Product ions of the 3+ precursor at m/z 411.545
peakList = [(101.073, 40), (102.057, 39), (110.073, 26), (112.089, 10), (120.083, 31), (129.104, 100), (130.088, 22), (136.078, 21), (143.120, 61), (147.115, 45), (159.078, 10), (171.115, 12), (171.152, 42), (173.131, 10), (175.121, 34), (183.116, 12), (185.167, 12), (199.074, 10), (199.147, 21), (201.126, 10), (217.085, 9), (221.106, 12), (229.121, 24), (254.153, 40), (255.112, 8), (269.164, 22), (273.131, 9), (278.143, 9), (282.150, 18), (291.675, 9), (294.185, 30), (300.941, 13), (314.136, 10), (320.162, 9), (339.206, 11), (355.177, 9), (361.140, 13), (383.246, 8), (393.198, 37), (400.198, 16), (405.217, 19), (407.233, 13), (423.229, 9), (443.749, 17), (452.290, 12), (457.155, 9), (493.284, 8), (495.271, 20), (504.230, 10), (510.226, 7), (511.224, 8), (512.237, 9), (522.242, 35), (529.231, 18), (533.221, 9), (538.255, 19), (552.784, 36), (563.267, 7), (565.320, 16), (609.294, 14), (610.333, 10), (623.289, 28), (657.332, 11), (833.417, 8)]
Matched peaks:
175.12: y1
393.20: y3
522.24: y4
623.29: y5
495.27: y8^2
552.78: y9^2
400.20: b3
610.33: b5
504.23: y4-H2O
101.07: a1
102.06: imm. E
112.09: imm. R-NH3
Candidates:
1. [+57.0215]-ADRPITESMR (prob. 75%)

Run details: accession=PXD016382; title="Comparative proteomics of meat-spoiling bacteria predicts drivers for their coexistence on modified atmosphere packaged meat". The sample: material: bacterial cells; medium: meat simulation medium; time: exponential growth phase. Digestion was done with trypsin. These are HCD spectra acquired on Q Exactive HF-X.